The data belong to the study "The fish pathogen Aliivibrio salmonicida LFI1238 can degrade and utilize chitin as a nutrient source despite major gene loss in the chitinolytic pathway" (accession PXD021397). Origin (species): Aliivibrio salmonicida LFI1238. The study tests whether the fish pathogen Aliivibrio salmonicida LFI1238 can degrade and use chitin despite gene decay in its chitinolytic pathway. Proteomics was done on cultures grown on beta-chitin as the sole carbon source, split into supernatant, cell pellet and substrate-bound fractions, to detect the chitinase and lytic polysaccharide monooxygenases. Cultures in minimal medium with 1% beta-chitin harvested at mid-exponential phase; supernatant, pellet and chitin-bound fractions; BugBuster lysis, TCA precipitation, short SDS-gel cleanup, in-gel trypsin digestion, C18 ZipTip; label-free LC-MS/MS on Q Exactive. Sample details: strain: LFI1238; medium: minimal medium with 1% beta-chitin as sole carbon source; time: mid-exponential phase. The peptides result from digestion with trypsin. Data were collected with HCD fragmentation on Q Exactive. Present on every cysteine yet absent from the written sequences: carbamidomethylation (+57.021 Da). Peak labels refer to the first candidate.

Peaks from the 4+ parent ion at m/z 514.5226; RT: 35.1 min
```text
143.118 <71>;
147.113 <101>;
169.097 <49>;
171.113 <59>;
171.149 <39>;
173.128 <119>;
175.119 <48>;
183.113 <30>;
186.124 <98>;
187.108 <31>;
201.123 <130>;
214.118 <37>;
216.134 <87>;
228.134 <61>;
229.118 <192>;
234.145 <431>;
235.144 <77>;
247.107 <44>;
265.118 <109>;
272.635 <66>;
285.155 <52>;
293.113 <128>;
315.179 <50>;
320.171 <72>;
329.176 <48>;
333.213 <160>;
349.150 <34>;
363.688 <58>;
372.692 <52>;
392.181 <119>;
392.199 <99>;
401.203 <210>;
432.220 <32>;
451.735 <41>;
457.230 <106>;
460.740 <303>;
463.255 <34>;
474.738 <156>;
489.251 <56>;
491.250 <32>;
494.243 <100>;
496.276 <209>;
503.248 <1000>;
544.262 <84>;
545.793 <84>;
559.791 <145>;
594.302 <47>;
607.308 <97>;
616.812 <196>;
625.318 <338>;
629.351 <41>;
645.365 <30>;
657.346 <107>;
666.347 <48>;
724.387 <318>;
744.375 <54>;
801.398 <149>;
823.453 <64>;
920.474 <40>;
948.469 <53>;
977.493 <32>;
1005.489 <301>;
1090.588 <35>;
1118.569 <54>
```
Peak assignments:
147.113 → y1
234.145 → y2
333.213 → y3
496.276 → y4
625.318 → y5
724.387 → y6
823.453 → y7
320.171 → b2
457.230 → b3
229.118 → b3^2+
544.262 → b4
272.635 → b4^2+
657.346 → b5
329.176 → b5^2+
744.375 → b6
372.692 → b6^2+
801.398 → b7
401.203 → b7^2+
948.469 → b8
474.738 → b8^2+
1005.489 → b9
503.248 → b9^2+
1118.569 → b10
559.791 → b10^2+
616.812 → b11^2+
666.347 → b12^2+
216.134 → y2-18
607.308 → y5-18
920.474 → y8-17
460.740 → y8-17^2+
545.793 → y10-17^2+
363.688 → b6-18^2+
392.199 → b7-18^2+
494.243 → b9-18^2+
629.351 → a5
977.493 → a9
143.118 → internal GL-28
169.097 → internal VS-18
171.113 → internal GL
173.128 → internal SL-28
183.113 → internal SL-18
186.124 → internal NV-28
187.108 → internal VS
201.123 → internal SL
214.118 → internal NV
228.134 → internal LN
265.118 → internal EY-28
285.155 → internal GLN
293.113 → internal EY
349.150 → internal SGFG
392.181 → internal VEY
432.220 → internal FGLN
491.250 → internal VVEY
Shortlist:
* RYHSLSGFGLNVVEYVSK | very high
Chemical formula: C94H143N25O27 | Calculated monoisotopic mass: 2054.0585 Da | Mass error: +1.3 ppm | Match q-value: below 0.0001 | Protein match: 3,4-dihydroxy-2-butanone 4-phosphate synthase (ribBA, B6EI98) | Residues: 352-369 | Precursor neutral mass: 2054.061 Da